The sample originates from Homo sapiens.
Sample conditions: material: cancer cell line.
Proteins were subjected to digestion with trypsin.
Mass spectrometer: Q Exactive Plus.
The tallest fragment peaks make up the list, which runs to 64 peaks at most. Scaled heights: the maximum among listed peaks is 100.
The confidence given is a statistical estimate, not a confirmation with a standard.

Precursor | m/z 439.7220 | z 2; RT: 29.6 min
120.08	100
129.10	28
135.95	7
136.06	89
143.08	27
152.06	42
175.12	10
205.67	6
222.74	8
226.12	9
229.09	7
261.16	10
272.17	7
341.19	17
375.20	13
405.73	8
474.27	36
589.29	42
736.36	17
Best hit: AAFDVNNK, probability 99%
Modifications: none; Elemental formula: C38H59N11O13; Calculated monoisotopic mass: 877.4294 Da; Error: +0.1 ppm; Share of listed intensity explained: 58%; Bonds covered: 5 of 7; Organism: Homo sapiens; Order not shown by the fragments: N7-K8
Labelled peaks:
immonium F	120.08
y1-H2O	129.10
b2	143.08
int. NN	229.09
y2	261.16
y3	375.20
y4	474.27
y5	589.29
y6	736.36